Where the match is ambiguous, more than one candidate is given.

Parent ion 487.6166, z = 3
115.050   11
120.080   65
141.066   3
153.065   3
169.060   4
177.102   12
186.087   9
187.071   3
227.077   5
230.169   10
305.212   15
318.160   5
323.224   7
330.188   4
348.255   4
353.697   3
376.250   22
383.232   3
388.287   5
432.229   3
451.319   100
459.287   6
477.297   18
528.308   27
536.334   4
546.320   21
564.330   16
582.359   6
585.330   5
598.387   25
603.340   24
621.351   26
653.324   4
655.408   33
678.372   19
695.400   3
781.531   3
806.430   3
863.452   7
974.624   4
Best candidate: [TMTpro]-ATSGGQGFK[TMTpro] [0.99]
Mass error: -0.0 ppm
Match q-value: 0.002
Termini: one end was not made by the enzyme
Fragment ions: 115.050 (int(GG)) | 120.080 (immonium F) | 186.087 (int(GQ)) | 305.212 (whole tag) | 348.255 (a1) | 376.250 (b1) | 451.319 (y1) | 459.287 (b2-H2O) | 477.297 (b2) | 536.334 (a3) | 546.320 (b3-H2O) | 564.330 (b3) | 598.387 (y2) | 603.340 (b4-H2O) | 621.351 (b4) | 655.408 (y3) | 678.372 (b5) | 806.430 (b6) | 863.452 (b7)

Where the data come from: Proteins were proteolysed with trypsin. The measurements were made on Orbitrap Exploris 480. The software merged each recognised isotope cluster into one peak at charge 1.